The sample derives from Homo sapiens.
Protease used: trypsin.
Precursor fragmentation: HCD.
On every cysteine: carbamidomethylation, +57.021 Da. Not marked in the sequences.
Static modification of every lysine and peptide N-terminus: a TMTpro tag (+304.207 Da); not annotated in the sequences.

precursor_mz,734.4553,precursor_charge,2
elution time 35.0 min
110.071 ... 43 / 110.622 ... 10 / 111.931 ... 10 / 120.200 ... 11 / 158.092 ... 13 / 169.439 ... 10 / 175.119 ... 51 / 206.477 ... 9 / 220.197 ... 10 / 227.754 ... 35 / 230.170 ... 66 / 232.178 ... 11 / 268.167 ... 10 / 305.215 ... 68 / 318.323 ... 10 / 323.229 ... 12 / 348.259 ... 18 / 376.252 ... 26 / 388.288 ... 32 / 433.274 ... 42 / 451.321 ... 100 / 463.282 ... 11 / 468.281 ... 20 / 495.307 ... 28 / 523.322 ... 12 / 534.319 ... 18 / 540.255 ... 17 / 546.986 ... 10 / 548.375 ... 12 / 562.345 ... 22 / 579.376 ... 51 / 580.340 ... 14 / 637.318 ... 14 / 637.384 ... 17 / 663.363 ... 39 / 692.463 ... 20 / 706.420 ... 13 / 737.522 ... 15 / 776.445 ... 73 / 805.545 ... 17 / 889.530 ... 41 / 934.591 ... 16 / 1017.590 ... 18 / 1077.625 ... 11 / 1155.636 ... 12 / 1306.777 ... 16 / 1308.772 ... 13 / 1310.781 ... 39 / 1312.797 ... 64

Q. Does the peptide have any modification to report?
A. Nope.

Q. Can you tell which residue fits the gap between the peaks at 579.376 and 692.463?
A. The observed gap, 113.087, agrees with the residue mass of leucine or isoleucine (L/I), 113.084.

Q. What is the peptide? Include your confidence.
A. QTELIQK - firm, 99%

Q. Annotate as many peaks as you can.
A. y1 = 451.321 | b4 = 776.445 | whole tag = 305.215 | y2 = 579.376 | b1 = 433.274 | b5 = 889.530 | b3 = 663.363 | y2-NH3 = 562.345 | y3 = 692.463 | b6 = 1017.590 | b2 = 534.319 | y4 = 805.545 | y5 = 934.591

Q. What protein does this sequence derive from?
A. Centlein (CNTLN, Q9NXG0), residues 314 to 320.

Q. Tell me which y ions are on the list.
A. y1, y2, y3, y4 and y5.

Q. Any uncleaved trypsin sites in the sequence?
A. Zero missed sites.